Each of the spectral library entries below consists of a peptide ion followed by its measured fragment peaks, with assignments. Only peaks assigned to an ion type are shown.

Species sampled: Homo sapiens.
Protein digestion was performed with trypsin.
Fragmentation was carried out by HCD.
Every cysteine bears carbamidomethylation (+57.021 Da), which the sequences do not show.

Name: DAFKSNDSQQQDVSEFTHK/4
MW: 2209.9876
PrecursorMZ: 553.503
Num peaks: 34
110.071 97 imm(H)
120.081 319 imm(F)
129.102 347 y1-H2O
130.086 78 y1-NH3
147.112 110 y1
159.076 930 a2
187.071 412 b2
187.107 133 int VS
223.107 52 b4-NH3++
239.114 51 int TH
244.091 128 int QD
257.123 51 int QQ
266.160 48 y2-H2O
276.170 171 int FK
284.170 149 y2
374.684 87 y6++
385.217 118 y3
445.202 53 b4-NH3
536.752 114 y9-H2O++
537.252 189 y9-NH3++
545.762 96 y9++
600.783 292 y10-H2O++
601.278 380 y10-NH3++
609.788 110 y10++
661.329 199 y5
664.809 174 y11-H2O++
665.309 269 y11-NH3++
730.347 122 y6-H2O
748.359 999 y6
778.334 265 b7
847.426 190 y7
865.358 52 b8
962.447 213 y8
1090.514 138 y9
Assignment confidence: 0.99

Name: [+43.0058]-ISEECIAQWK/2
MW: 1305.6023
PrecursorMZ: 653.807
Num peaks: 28
101.071 39 imm(Q)
102.056 51 imm(E)
129.102 999 a1
130.086 119 y1-NH3
133.044 24 imm(C(cam))
147.113 172 y1
157.097 257 b1
189.088 29 int SE-CO
199.071 42 int SE-H2O
200.103 40 int AQ
217.081 151 int SE
226.120 99 b2-H2O
244.130 24 b2
246.127 40 int CI-CO
274.122 37 int CI
290.082 38 int EC
333.191 211 y2
345.162 34 int CIA
346.125 111 int SEE
355.163 36 b3-H2O
443.240 27 y3-H2O
444.228 112 y3-NH3
461.253 46 y3
532.288 242 y4
645.374 42 y5
805.406 41 y6
934.437 46 y7
1150.521 43 y9
Assignment confidence: 0.99

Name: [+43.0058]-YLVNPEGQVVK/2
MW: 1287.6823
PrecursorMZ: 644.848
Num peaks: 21
101.071 108 imm(Q)
129.102 307 y1-H2O
130.086 58 y1-NH3
136.076 144 imm(Y)
147.113 184 y1
179.081 325 a1
185.165 69 int LV-CO
207.076 955 b1
213.160 60 int LV
214.118 133 int VN
320.160 999 b2
327.203 114 int LVN
378.716 121 y7++
384.224 138 int GQVV
419.228 219 b3
435.739 56 y8++
530.330 87 y5
756.424 714 y7
870.466 609 y8
969.534 257 y9
1082.610 55 y10
Assignment confidence: 0.99

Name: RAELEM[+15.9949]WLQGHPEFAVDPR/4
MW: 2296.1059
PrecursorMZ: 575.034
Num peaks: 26
159.092 233 imm(W)
171.113 14 int AV
175.120 54 y1
195.088 13 int GH
243.135 14 int EL
259.075 14 int EM[+15.9949]-H2O
272.171 999 y2
277.085 31 int EM[+15.9949]
299.172 16 int LQG
357.187 40 b3
373.680 42 b6++
436.231 47 int LQGH
470.272 100 b4
571.316 29 a5
599.315 182 b5
618.301 30 y11-NH3++
626.811 13 y11++
659.301 61 int PEFAVD
683.353 68 y12++
746.350 214 b6
776.388 32 y13++
870.914 14 b14++
904.440 37 a7
906.423 65 b15++
930.466 60 y8
932.432 103 b7
Assignment confidence: 0.99